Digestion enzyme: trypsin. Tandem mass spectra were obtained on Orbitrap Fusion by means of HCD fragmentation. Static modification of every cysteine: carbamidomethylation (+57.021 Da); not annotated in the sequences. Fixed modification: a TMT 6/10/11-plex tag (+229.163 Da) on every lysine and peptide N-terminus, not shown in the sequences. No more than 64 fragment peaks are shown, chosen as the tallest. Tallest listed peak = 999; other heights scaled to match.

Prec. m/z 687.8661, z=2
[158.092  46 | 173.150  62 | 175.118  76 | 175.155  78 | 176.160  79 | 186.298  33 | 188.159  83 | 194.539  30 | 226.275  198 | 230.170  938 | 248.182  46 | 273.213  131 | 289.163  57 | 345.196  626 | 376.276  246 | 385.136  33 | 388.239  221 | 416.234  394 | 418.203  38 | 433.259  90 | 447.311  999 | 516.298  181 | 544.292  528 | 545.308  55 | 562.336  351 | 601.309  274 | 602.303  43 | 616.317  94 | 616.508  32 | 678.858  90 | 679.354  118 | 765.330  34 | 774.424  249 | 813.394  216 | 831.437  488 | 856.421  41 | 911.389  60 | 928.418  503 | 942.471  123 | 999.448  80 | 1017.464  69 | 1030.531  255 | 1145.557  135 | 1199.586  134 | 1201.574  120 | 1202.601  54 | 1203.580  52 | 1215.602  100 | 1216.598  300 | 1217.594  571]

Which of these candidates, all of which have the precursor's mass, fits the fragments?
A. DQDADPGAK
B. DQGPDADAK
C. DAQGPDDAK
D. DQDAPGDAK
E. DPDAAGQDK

Chosen: C (DAQGPDDAK).

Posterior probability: 99%
Ion assignments: 376.276 -> y1 +K, 447.311 -> y2 +A, 562.336 -> y3 +D, 774.424 -> y5 +PD, 831.437 -> y6 +G, 1030.531 -> y8 +AQ, 345.196 -> b1 +D, 416.234 -> b2 +A, 544.292 -> b3 +Q, 601.309 -> b4 +G, 813.394 -> b6 +PD, 928.418 -> b7 +D, 999.448 -> b8 +A, 545.308 -> y3-NH3, 942.471 -> y7-NH3, 911.389 -> b7-NH3, 388.239 -> a2, 516.298 -> a3, 678.858 -> prec-H2O(2+), 679.354 -> prec-NH3(2+), 385.136 -> internal GPDD, 230.170 -> whole tag